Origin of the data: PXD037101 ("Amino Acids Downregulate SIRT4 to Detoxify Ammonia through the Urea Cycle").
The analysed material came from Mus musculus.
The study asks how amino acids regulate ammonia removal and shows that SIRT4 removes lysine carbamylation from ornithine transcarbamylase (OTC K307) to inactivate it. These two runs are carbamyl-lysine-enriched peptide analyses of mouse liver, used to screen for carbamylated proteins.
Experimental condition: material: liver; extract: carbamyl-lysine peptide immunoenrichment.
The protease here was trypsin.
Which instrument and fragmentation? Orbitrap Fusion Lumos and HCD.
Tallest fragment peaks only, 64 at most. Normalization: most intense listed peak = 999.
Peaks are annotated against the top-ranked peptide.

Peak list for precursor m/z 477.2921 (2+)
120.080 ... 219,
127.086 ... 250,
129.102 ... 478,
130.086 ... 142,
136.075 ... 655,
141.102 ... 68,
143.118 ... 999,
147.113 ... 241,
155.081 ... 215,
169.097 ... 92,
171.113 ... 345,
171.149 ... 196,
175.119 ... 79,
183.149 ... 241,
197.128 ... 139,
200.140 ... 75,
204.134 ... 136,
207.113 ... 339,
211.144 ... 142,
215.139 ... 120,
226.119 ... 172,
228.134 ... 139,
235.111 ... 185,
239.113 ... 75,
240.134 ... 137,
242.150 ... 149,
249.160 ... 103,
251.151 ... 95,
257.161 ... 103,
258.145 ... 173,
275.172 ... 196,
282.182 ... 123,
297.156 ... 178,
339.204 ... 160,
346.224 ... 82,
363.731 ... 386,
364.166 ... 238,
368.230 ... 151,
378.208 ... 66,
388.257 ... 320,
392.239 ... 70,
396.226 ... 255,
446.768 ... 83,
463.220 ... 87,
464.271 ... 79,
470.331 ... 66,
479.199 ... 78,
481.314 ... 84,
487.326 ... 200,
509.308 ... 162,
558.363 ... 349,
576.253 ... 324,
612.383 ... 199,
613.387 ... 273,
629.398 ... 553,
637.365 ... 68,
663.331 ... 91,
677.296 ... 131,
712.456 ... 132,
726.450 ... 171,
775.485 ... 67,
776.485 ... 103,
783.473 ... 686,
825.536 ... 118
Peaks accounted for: 147.113 = y1, 275.172 = y2, 388.257 = y3, 487.326 = y4, 558.363 = y5, 629.398 = y6, 726.450 = y7, 363.731 = y7^2, 783.473 = y8, 392.239 = y8^2, 171.113 = b2, 228.134 = b3, 396.226 = b5, 129.102 = y1-H2O, 130.086 = y1-NH3, 257.161 = y2-H2O, 258.145 = y2-NH3, 143.118 = a2, 200.140 = a3, 368.230 = a5, 127.086 = int GP-CO, 141.102 = int PA-CO, 155.081 = int GP, 169.097 = int PA, 226.119 = int GPA, 240.134 = int PAA, 242.150 = int IQ, 297.156 = int GPAA, 339.204 = int PAAV
Candidate: AVGPAAVIQK (very high)
Chemical formula: C43H76N12O12; Mass error: -1.0 ppm; Backbone bonds with an ion: 8 of 9; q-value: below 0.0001; Source protein: Probable imidazolonepropionase (Amdhd1, Q9DBA8); Protein positions: 52-61; Organism: Mus musculus; Precursor neutral mass: 952.570 Da; Order not fixed by the main ion series: A1-V2